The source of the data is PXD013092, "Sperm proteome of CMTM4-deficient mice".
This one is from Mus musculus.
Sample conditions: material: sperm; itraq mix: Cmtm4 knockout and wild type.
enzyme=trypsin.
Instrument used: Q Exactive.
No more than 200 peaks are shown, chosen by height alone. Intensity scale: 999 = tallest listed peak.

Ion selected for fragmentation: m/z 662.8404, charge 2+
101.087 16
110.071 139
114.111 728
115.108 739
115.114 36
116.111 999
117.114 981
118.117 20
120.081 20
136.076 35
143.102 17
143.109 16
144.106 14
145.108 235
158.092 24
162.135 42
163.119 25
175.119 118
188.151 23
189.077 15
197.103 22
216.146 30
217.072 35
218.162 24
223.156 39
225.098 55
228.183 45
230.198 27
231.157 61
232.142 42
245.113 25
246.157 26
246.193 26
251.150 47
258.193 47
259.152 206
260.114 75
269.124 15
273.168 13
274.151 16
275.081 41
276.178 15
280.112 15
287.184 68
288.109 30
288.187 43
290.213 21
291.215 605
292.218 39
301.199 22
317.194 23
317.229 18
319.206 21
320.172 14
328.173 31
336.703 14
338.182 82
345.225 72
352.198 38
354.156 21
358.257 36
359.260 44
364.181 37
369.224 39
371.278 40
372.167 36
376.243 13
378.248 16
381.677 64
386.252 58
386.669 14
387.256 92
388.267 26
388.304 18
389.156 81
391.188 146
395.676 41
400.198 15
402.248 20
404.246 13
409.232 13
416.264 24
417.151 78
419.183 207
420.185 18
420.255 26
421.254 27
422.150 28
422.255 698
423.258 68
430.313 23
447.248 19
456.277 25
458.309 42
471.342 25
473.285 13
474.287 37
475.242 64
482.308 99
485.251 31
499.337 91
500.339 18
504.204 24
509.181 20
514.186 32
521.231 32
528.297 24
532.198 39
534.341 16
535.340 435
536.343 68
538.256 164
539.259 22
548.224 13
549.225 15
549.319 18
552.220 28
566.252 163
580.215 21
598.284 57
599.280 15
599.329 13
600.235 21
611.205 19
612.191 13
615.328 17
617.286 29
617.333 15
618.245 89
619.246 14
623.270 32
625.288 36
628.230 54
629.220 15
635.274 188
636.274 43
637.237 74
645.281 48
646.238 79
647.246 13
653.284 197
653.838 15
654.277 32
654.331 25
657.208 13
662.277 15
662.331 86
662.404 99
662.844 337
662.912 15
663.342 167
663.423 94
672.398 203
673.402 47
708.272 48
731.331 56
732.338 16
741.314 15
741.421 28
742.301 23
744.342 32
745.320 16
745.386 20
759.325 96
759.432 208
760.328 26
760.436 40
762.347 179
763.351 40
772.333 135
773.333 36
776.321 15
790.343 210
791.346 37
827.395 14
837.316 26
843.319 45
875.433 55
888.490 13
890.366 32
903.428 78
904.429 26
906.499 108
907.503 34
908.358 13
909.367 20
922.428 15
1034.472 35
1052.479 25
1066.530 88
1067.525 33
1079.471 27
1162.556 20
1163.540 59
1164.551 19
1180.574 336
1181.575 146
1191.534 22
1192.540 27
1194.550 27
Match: (+144.10)-NC(+57.02)FSHLMK(+144.10), almost certain, 99%
Modifications: an iTRAQ 4-plex tag on the N-terminus, carbamidomethylation on C2 and an iTRAQ 4-plex tag on K8 | Molecular formula: C52[13C]6H93N15[15N]2O14S2 | Calculated monoisotopic mass: 1323.6671 Da | Precursor error: -0.7 ppm | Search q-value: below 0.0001 | From protein: Mannose-6-phosphate isomerase (Mpi, Q924M7) | Neutral mass: 1323.666 Da | Order taken from the database: none
Peak labels: 110.071 -> H immonium; 114.111 -> reporter ion; 115.108 -> reporter ion; 115.114 -> reporter ion; 116.111 -> reporter ion; 117.114 -> reporter ion; 118.117 -> reporter ion isotope; 120.081 -> F immonium; 145.108 -> cleaved tag; 197.103 -> SH-CO internal; 223.156 -> HL-CO internal; 225.098 -> SH internal; 231.157 -> a1+; 251.150 -> HL internal; 259.152 -> b1+; 291.215 -> y1+; 292.218 -> y1+ isotope; 320.172 -> SHL-H2O internal; 336.703 -> y4++; 338.182 -> SHL internal; 354.156 -> FSH-H2O internal; 372.167 -> FSH internal; 386.669 -> b5-H2O++; 391.188 -> a2+; 395.676 -> b5++; 404.246 -> y2-H2O+; 419.183 -> b2+; 420.185 -> b2+ isotope; 422.255 -> y2+; 423.258 -> y2+ isotope; 485.251 -> FSHL internal; 532.198 -> C(+57.02)FSH internal; 535.340 -> y3+; 536.343 -> y3+ isotope; 538.256 -> a3+; 539.259 -> a3+ isotope; 549.225 -> b3-NH3+; 566.252 -> b3+; 625.288 -> a4+; 635.274 -> b4-H2O+; 636.274 -> b4-H2O+ isotope; 653.284 -> b4+; 653.838 -> prec-H2O++; 654.331 -> prec-NH3++; 662.844 -> prec++; 663.342 -> prec++ isotope; 672.398 -> y4+; 673.402 -> y4+ isotope; 741.421 -> y5-H2O+; 759.432 -> y5+; 760.436 -> y5+ isotope; 762.347 -> a5+; 763.351 -> a5+ isotope; 772.333 -> b5-H2O+; 773.333 -> b5-H2O+ isotope; 790.343 -> b5+; 791.346 -> b5+ isotope; 875.433 -> a6+; 888.490 -> y6-H2O+; 903.428 -> b6+; 904.429 -> b6+ isotope; 906.499 -> y6+; 907.503 -> y6+ isotope; 1034.472 -> b7+; 1066.530 -> y7+; 1067.525 -> y7+ isotope